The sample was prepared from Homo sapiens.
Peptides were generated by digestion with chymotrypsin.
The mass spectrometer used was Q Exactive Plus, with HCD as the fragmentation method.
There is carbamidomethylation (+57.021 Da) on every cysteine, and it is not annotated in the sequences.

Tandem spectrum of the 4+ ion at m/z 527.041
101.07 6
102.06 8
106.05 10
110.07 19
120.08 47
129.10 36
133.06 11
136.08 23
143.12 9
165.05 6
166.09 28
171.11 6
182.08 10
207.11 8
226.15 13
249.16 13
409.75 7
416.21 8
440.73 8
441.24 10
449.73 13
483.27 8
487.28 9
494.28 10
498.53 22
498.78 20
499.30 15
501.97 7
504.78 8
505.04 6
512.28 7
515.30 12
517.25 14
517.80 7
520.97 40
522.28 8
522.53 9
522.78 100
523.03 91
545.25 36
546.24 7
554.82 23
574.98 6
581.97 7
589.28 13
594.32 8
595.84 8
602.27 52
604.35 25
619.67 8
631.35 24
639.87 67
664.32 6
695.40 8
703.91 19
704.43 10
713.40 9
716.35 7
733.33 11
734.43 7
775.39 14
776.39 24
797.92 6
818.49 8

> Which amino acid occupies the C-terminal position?
Asparagine, i.e. N.

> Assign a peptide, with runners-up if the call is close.
RVCEGPKAVAAPRPDRLVN (confidence 0.99)

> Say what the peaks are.
133.06 [y1+] | 713.40 [y6+] | 554.82 [y10++] | 604.35 [y11++] | 639.87 [y12++] | 703.91 [y13++] | 501.97 [y14+++] | 520.97 [y15+++] | 416.21 [b3+] | 545.25 [b4+] | 602.27 [b5+] | 449.73 [b8++] | 595.84 [y11-NH3++] | 631.35 [y12-NH3++] | 695.40 [y13-NH3++] | 120.08 [b2-NH3++] | 440.73 [b8-H2O++] | 517.25 [a4+] | 522.53 [parent-H2O++++] | 522.78 [parent-NH3++++] | 143.12 [internal AV-CO] | 171.11 [internal AV] | 226.15 [internal PK] | 102.06 [immonium E] | 523.03 [parent-NH3++++ M+1]

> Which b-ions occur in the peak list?
b3, b4, b5 and b8.

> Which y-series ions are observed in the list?
y1, y6, y10, y11, y12, y13, y14 and y15.

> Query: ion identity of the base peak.
m/z 522.78 is parent-NH3++++: the whole peptide after loss of ammonia.